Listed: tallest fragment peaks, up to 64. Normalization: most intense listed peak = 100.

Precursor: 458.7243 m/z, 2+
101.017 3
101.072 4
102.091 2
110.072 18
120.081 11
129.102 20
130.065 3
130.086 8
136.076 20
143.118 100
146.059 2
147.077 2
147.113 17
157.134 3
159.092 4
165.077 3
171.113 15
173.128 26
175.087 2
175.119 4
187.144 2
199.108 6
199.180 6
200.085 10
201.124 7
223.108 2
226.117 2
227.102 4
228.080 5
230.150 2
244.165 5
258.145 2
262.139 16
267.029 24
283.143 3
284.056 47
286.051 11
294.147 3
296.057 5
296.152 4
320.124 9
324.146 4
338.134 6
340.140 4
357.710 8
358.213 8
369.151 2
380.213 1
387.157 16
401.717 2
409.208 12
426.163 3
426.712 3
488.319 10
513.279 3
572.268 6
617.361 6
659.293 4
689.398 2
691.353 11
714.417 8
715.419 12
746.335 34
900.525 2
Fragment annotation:
  147.113 y1
  262.139 y2
  409.208 y3
  572.268 y4
  746.335 y6
  171.113 b2
  258.145 b3
  129.102 y1-H2O
  130.086 y1-NH3
  143.118 a2
  230.150 a3
  173.128 internal IS-CO
  201.124 internal IS
  320.124 internal SSY-H2O
  338.134 internal SSY
  426.163 internal YFD
  120.081 Imm-F
  136.076 Imm-Y
Putative peptide: GISSYFDK
Reliability: 99%
Alternatives: none
Modified residues: none; Bond coverage: 6 of 7; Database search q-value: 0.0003; Protein match: Ectonucleoside triphosphate diphosphohydrolase 1 (entpd1, E7FG27); Stretches of unproven order: G1-I2

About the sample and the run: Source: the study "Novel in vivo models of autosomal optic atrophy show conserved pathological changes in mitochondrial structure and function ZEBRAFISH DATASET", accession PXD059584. Species of origin: Danio rerio. Sample conditions: material: larval heads. The enzyme used for digestion was trypsin. Which instrument? Q Exactive. Where isotope peaks gave a fragment's charge, it was converted to its singly charged m/z.